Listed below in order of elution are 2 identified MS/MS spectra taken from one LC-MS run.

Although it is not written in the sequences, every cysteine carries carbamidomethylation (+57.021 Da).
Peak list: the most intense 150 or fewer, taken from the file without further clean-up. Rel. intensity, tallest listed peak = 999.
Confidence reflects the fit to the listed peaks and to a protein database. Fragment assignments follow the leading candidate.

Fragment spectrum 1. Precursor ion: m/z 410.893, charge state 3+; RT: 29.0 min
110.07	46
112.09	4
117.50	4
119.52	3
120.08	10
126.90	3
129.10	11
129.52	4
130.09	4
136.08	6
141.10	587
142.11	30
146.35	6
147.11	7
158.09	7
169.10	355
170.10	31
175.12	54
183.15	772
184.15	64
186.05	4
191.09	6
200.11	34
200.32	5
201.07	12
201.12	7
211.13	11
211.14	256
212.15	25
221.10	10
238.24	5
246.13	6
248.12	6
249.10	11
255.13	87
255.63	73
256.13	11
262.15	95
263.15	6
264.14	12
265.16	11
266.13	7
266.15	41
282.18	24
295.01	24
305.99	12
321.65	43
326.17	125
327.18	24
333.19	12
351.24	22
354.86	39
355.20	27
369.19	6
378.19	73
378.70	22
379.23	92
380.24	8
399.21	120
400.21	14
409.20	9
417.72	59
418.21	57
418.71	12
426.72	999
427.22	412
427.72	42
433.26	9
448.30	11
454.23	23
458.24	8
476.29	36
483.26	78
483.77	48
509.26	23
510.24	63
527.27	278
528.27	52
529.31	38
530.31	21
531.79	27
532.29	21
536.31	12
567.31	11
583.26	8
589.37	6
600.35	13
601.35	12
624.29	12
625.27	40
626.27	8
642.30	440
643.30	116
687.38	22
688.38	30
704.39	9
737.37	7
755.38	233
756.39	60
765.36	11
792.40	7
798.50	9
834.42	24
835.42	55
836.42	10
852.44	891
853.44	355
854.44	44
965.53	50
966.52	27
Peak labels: 175.12 y1, 262.15 y2, 399.21 y3, 200.11 y3++, 527.27 y4, 264.14 y4++, 642.30 y5, 321.65 y5++, 755.38 y6, 378.19 y6++, 852.44 y7, 426.72 y7++, 965.53 y8, 483.26 y8++, 531.79 y9++, 354.86 y9+++, 567.31 y10++, 169.10 b2, 266.15 b3, 379.23 b4, 476.29 b5, 589.37 b6, 158.09 y1-NH3, 509.26 y4-H2O, 510.24 y4-NH3, 255.13 y4-H2O++, 255.63 y4-NH3++, 624.29 y5-H2O, 625.27 y5-NH3, 737.37 y6-H2O, 369.19 y6-H2O++, 834.42 y7-H2O, 417.72 y7-H2O++, 418.21 y7-NH3++, 141.10 a2, 351.24 a4, 448.30 a5, 183.15 internal PL-CO, 211.14 internal PL, 266.13 internal QH, 282.18 internal APL, 326.17 internal PLD, 454.23 internal PLDQ, 536.31 internal PLPLD, 110.07 H immonium, 112.09 R-NH3 immonium, 142.11 a2 isotope, 170.10 b2 isotope, 184.15 internal PL-CO isotope, 212.15 internal PL isotope, 256.13 y4-NH3++ isotope, 263.15 y2 isotope, 327.18 internal PLD isotope, 355.20 y9+++ isotope, 378.70 y6++ isotope, 380.24 b4 isotope, 400.21 y3 isotope, 418.71 y7-NH3++ isotope, 427.22 y7++ isotope, 427.72 y7++ 2nd isotope, 483.77 y8++ isotope, 528.27 y4 isotope, 532.29 y9++ isotope, 626.27 y5-NH3 isotope, 643.30 y5 isotope, 756.39 y6 isotope, 853.44 y7 isotope, 854.44 y7 2nd isotope, 966.52 y8 isotope
Possible sequences:
1) PAPLPLDQHSR (confidence 99%)
PTMs: none; Chemical formula: C54H87N17O16; Intensity explained: 94%; Bonds covered: 10 of 10; Organism: Homo sapiens

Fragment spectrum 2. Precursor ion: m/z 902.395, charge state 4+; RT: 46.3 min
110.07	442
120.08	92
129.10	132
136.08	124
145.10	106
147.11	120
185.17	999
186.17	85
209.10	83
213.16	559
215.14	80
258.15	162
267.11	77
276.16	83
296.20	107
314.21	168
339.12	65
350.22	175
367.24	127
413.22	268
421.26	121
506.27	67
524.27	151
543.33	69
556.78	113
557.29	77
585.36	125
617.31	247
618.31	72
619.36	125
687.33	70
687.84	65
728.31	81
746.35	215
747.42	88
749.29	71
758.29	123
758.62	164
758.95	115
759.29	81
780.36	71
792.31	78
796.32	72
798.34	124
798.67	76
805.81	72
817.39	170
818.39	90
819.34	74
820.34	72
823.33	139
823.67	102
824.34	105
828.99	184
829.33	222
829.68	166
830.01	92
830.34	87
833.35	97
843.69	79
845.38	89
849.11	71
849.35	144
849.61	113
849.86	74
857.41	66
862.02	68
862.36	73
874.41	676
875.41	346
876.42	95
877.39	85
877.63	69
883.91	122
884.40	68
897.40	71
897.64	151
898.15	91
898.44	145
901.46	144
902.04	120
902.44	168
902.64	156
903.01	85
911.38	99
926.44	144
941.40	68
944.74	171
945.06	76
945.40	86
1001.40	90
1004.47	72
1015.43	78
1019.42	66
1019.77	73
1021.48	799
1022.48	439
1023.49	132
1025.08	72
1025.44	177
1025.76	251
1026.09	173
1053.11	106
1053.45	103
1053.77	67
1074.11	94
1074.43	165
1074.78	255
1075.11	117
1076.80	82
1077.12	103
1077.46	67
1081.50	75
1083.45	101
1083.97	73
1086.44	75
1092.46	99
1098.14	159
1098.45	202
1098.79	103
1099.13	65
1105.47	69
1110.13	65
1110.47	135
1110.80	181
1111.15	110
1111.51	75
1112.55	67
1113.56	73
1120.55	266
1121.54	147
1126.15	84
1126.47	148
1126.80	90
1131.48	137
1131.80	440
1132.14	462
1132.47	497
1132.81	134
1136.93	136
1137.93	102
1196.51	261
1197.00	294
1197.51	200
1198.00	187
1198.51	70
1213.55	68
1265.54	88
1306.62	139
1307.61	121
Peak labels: 147.11 y1, 276.16 y2, 413.22 y3, 617.31 y5, 746.35 y6, 817.39 y7, 874.41 y8, 1021.48 y9, 1120.55 y10, 1306.62 y12, 1131.48 y28+++, 215.14 b2, 829.68 b20+++, 1111.15 b28+++, 129.10 y1-H2O, 258.15 y2-H2O, 1081.50 b9-H2O, 110.07 H immonium, 120.08 F immonium, 618.31 y5 isotope, 830.01 b20+++ isotope, 830.34 b20+++ 2nd isotope, 875.41 y8 isotope, 876.42 y8 2nd isotope, 1022.48 y9 isotope, 1023.49 y9 2nd isotope
Possible sequences:
1) LTAM(ox)NQTWHPEHFFCSHCGEVFGAEGFHEK (confidence 90%)
PTMs: oxidation on M4; Chemical formula: C160H220N44O47S3; Intensity explained: 26%; Bonds covered: 11 of 29; Organism: Homo sapiens

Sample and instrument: Derived from Homo sapiens. Fragmented using HCD.